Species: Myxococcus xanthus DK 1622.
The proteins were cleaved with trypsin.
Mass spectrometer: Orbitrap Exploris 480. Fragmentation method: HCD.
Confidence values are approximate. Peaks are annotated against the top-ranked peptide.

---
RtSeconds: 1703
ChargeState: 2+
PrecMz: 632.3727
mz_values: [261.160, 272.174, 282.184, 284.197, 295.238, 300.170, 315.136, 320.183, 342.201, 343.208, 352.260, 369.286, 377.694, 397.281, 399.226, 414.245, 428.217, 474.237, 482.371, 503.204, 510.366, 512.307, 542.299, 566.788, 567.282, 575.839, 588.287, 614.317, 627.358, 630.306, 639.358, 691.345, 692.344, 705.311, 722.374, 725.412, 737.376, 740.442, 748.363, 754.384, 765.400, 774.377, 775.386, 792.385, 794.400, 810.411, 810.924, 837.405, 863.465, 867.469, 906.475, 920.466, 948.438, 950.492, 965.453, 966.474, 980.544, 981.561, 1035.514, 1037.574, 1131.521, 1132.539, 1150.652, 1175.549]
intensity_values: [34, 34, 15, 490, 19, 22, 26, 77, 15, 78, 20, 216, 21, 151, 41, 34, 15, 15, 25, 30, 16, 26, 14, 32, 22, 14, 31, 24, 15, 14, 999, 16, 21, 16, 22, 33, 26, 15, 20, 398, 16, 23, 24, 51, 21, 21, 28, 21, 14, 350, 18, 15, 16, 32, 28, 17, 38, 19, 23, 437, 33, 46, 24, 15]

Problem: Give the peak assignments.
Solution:
y3 +PAR: 343.21
y4 +A: 414.25
y5 +Q: 542.30
y6 +P: 639.36
y6²⁺: 320.18
y7 +D: 754.38
y7²⁺: 377.69
y8 +I: 867.47
y9 +L: 980.54
y10 +G: 1037.57
y11 +L: 1150.65
y11²⁺: 575.84
b3 +LLG: 284.20
b4 +L: 397.28
b5 +I: 510.37
a4: 369.29
a5: 482.37
internal LID: 342.20
internal GLID: 399.23

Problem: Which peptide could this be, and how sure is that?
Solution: LLGLIDPQAPAR
Est. probability: 99%